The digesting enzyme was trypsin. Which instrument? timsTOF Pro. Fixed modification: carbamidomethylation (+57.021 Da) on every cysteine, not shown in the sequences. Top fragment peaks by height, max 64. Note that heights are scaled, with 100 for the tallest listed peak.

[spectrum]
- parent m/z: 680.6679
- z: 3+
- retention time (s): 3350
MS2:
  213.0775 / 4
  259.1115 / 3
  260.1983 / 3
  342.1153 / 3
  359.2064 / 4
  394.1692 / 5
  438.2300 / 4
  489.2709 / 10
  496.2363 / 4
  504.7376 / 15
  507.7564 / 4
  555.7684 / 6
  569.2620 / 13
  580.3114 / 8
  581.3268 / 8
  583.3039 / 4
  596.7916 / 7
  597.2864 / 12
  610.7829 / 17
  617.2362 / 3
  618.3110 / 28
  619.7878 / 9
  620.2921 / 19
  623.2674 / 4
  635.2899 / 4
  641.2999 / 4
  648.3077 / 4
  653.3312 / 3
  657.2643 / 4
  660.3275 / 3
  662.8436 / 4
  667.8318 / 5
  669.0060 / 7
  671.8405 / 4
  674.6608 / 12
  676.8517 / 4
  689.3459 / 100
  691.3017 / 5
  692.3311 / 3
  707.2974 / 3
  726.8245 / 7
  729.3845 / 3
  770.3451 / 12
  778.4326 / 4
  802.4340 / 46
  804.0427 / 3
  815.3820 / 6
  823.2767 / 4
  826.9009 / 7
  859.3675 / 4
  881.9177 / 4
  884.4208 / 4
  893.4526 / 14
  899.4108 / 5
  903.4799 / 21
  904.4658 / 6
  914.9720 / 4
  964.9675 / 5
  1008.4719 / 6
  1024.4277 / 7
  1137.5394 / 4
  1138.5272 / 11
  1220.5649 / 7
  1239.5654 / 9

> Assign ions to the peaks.
* 260.1983 = y2
* 438.2300 = b7-H2O++
* 489.2709 = y4
* 496.2363 = b8-NH3++
* 504.7376 = b8++
* 507.7564 = y9-H2O++
* 569.2620 = b9++
* 610.7829 = b10-H2O++
* 618.3110 = y5
* 619.7878 = b10++
* 623.2674 = y11-NH3++
* 674.6608 = parent-H2O+++
* 689.3459 = y6
* 778.4326 = b6
* 802.4340 = y7
* 893.4526 = b7
* 903.4799 = y8
* 1008.4719 = b8
* 1137.5394 = b9
* 1220.5649 = b10-H2O

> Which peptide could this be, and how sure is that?
IYRFPTDDETLAEDNLK
Certainty: high, 99%
Could also be: none

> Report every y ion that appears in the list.
y2, y4, y5, y6, y7 and y8.

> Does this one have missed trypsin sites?
1 missed, following R3.